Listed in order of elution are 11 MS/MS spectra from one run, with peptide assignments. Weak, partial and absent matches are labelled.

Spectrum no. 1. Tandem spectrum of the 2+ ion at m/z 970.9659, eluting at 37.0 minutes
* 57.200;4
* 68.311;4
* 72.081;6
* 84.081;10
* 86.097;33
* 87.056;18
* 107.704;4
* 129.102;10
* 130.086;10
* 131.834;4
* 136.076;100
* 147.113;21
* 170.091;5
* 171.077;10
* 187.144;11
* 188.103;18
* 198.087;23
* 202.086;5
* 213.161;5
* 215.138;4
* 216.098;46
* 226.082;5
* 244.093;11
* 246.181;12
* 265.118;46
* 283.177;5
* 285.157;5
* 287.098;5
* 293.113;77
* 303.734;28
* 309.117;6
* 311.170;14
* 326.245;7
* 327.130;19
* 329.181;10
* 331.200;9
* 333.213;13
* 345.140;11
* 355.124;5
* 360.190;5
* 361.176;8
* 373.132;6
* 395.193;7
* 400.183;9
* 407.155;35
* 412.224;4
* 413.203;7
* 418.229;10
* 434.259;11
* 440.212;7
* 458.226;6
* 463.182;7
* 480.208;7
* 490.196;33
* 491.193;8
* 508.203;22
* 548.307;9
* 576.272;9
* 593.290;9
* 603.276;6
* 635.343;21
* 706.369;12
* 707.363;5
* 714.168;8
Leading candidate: no peptide assigned

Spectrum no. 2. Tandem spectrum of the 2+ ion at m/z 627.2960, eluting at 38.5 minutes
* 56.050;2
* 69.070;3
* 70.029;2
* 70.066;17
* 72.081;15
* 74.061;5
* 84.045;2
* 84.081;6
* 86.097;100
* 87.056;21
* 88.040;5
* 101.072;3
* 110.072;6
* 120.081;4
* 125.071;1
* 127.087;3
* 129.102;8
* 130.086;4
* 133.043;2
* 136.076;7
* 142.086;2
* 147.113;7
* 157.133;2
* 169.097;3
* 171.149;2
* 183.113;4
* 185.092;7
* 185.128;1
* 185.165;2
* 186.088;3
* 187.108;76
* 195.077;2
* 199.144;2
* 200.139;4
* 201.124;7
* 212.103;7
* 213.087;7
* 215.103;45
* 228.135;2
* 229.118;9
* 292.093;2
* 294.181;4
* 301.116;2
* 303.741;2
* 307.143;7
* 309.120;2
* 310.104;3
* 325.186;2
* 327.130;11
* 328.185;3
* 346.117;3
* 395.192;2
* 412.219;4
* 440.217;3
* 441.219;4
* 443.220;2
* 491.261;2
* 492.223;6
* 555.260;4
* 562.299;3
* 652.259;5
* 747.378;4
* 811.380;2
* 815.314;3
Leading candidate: unidentified

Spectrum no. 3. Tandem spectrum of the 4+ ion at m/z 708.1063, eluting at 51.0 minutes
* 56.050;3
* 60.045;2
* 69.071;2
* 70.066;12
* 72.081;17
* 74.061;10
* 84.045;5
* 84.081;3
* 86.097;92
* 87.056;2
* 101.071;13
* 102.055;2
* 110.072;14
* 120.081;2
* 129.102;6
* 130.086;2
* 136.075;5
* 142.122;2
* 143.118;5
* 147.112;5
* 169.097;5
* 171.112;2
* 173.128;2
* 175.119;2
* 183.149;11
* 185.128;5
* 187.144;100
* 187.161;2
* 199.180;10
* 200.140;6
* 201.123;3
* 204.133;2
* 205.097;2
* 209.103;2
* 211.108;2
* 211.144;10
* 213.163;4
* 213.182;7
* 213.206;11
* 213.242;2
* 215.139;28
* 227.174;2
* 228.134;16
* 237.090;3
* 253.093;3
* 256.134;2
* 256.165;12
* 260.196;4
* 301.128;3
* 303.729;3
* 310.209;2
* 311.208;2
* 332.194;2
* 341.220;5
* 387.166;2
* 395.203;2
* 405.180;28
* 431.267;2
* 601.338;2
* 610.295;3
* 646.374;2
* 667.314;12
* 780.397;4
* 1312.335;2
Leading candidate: none found

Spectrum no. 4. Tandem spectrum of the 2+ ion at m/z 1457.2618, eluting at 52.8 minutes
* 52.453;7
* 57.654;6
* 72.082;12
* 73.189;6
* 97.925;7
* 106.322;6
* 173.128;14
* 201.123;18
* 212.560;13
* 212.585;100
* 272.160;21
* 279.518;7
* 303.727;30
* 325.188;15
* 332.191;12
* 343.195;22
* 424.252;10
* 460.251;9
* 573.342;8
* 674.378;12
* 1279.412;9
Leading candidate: unidentified

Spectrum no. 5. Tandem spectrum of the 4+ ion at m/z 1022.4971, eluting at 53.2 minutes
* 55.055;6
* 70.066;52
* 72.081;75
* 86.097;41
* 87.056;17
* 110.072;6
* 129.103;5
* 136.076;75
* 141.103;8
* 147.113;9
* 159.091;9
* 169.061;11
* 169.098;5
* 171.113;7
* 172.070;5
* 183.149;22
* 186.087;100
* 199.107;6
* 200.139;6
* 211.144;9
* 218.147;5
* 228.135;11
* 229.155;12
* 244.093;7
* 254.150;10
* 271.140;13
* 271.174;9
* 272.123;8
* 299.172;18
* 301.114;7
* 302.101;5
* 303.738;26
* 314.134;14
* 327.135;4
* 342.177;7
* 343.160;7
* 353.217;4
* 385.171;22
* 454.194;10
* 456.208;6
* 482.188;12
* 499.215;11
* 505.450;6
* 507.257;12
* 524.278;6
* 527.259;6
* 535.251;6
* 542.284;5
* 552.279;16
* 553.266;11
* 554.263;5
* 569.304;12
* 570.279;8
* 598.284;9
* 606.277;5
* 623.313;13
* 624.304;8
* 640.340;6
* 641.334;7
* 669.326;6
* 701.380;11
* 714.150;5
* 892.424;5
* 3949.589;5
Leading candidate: no peptide assigned

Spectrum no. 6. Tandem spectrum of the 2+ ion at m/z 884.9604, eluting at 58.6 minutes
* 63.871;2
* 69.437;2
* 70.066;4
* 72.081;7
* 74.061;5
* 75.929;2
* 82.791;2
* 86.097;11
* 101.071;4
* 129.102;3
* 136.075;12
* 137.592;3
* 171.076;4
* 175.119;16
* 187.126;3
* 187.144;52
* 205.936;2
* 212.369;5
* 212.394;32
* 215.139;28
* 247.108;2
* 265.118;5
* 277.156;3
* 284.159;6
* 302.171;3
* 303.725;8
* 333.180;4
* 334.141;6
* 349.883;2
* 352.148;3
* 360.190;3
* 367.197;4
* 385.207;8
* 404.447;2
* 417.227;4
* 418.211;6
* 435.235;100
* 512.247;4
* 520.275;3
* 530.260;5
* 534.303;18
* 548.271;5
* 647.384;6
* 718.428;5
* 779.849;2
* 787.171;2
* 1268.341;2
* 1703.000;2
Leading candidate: not identified

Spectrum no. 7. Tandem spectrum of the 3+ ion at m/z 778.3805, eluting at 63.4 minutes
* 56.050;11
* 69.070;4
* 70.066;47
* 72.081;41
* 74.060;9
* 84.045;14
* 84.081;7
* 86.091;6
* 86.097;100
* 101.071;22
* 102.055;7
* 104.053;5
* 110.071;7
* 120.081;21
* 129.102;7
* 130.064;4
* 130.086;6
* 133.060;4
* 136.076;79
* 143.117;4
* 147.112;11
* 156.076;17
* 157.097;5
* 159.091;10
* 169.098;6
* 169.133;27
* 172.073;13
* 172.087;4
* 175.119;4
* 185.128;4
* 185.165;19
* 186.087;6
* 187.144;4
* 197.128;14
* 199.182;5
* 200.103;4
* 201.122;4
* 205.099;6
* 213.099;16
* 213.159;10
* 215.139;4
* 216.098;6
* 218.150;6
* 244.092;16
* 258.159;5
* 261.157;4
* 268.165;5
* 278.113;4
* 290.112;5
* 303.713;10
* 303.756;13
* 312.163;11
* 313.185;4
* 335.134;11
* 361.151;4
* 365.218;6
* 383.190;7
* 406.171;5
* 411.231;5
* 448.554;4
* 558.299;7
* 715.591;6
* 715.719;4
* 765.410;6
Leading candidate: none found

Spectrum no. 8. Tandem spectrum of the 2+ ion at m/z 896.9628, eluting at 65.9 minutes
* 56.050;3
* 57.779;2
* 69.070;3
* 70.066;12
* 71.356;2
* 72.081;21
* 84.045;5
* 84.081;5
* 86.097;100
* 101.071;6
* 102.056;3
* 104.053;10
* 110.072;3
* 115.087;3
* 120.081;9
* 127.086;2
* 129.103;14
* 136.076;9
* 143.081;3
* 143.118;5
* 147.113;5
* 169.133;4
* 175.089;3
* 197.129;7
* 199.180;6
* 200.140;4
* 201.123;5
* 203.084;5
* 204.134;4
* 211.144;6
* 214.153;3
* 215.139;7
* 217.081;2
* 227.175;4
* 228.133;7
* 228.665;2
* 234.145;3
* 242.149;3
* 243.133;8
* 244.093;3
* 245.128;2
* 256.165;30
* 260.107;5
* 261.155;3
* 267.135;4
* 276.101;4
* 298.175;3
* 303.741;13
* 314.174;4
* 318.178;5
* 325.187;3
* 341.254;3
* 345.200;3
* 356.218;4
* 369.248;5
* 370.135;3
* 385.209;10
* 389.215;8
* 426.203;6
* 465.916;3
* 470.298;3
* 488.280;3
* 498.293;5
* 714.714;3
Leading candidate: no confident match

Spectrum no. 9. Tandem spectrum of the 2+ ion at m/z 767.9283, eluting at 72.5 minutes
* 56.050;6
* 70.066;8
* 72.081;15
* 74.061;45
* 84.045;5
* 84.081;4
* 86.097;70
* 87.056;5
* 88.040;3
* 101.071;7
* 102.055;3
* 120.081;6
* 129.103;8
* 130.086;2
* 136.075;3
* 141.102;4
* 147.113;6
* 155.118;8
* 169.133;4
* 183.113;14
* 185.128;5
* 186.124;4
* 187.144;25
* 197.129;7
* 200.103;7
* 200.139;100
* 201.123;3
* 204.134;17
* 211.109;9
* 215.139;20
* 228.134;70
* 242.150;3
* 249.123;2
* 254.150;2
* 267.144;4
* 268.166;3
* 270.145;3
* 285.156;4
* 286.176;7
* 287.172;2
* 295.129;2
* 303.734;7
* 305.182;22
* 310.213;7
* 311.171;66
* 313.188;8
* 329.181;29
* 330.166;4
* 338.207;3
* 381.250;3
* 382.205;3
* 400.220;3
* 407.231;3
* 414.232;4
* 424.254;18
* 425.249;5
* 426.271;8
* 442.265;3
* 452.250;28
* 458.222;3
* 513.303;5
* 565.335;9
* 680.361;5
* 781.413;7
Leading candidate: no confident match

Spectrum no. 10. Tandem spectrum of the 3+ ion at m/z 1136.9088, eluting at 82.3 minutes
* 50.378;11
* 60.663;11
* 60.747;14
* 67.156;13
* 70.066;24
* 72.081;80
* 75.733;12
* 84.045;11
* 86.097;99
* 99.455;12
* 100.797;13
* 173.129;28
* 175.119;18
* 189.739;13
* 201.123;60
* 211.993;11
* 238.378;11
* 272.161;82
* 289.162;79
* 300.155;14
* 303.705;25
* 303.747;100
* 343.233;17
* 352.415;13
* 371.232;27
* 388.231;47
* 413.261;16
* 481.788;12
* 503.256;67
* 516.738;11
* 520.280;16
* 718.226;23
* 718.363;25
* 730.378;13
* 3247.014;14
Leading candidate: no reliable match

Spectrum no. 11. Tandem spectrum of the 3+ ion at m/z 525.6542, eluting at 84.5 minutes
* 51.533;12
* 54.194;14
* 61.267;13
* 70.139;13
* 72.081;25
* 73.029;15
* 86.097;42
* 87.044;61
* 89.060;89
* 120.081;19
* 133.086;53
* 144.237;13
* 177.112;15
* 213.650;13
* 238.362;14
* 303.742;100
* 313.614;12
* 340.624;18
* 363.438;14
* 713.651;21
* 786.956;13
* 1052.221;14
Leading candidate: unidentified

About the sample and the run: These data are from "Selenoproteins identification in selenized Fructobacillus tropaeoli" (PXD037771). The sample was taken from Fructobacillus tropaeoli. Sample details: strain: CRL 2034; material: cell-free extract; medium: MRSf; time: 24 h growth; extract: size-exclusion chromatography selenium peak fraction, trypsin digest. enzyme=trypsin. The measurements used Q Exactive HF as the mass spectrometer and HCD for fragmentation.